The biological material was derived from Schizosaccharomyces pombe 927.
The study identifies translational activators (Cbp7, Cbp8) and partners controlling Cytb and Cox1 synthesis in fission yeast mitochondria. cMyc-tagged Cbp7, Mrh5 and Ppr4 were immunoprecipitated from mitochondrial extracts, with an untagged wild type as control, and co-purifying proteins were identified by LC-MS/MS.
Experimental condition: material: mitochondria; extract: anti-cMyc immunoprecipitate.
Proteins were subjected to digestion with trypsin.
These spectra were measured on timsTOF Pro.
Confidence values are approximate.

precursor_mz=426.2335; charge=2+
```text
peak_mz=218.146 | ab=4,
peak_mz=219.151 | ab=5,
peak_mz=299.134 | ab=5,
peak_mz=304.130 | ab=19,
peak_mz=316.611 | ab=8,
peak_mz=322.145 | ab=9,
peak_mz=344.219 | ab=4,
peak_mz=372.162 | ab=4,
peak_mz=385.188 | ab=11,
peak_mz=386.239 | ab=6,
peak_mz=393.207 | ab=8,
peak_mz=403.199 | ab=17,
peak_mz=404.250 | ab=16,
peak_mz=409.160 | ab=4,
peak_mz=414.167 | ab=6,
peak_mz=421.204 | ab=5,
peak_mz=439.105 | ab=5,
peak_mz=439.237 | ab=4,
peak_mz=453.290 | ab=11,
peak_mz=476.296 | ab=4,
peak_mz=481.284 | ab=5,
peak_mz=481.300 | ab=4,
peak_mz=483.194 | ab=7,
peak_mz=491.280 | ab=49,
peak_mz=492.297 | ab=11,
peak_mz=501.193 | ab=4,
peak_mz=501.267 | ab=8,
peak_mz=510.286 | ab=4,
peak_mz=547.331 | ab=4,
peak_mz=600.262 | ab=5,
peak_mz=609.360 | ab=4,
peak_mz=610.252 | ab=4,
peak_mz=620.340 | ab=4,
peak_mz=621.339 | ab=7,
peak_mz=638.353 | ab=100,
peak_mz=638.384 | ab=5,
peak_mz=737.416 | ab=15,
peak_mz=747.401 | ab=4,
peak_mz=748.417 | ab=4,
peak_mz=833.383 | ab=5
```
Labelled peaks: y2 +AK = 218.146 | y4 +SV = 404.250 | y5 +S = 491.280 | y6 +F = 638.353 | y7 +V = 737.416 | y4-H2O = 386.239 | y6-H2O = 620.340 | int VFSS = 421.204
Interpretation: NVFSSVAK (prob. 99%)
PTMs: none; Theoretical neutral mass: 850.4549 Da; Explained intensity: 49%; Backbone bonds with an ion: 5 of 7; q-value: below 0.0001; From protein: 2-methoxy-6-polyprenyl-1,4-benzoquinol methylase, mitochondrial (coq5, P87230); Position in protein: 67-74; Species: Schizosaccharomyces pombe; Measured neutral mass: 850.452 Da